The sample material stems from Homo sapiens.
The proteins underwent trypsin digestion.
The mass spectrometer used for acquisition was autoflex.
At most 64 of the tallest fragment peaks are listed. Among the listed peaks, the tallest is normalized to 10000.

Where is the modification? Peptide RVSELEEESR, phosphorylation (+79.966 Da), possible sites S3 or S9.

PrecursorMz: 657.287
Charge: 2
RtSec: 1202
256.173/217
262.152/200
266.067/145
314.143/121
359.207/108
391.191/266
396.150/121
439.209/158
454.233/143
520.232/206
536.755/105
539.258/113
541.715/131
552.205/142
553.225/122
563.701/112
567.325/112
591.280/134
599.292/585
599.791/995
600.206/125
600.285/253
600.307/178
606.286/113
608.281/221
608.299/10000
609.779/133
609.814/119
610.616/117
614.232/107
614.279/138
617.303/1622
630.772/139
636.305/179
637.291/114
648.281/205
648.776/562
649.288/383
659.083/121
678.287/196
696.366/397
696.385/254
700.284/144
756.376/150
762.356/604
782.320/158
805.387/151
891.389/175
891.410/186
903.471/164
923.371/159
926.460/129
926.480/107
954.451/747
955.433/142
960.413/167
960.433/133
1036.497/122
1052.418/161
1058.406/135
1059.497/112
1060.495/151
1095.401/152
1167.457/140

The location is S3: RVS[+79.9663]ELEEESR. S3 fits y(3) at 391.191, y(5) at 649.288 and y(6) at 762.356; the alternative, S9, fails to.

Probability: 99%
Fragment annotation:
256.17: b(2)
262.15: y(2)
391.19: y(3)
454.23: b(4)-H3PO4
520.23: y(4)
552.21: b(4)
567.33: b(5)-H3PO4
608.30: precursor-H3PO4++
648.28: precursor-H2O++
648.78: precursor-NH3++
649.29: y(5)
696.37: b(6)-H3PO4
762.36: y(6)
891.41: y(7)
923.37: b(7)
954.45: b(8)-H3PO4
960.43: y(8)-H3PO4
1052.42: b(8)
1058.41: y(8)
1059.50: y(9)-H3PO4